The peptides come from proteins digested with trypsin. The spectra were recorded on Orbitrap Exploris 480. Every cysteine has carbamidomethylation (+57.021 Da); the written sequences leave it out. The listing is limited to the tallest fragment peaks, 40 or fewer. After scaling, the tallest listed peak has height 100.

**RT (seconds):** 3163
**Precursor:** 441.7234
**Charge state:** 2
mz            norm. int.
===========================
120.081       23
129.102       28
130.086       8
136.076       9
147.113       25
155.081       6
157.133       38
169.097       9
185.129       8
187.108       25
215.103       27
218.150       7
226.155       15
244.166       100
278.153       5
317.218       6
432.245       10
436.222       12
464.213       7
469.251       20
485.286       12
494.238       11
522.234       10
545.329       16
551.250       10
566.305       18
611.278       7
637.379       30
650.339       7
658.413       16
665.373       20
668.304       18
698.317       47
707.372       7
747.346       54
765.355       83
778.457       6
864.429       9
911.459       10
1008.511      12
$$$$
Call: AIFDASMK (very high)
Molecular formula: C39H63N9O12S
Intensity explained: 26%
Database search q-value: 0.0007
Peaks accounted for:
* 698.317 = y6
* 157.133 = a2
* 129.102 = y1-H2O
* 147.113 = y1
* 120.081 = immonium F
* 436.222 = y4
* 551.250 = y5
* 130.086 = y1-NH3
* 185.129 = b2
* 278.153 = y2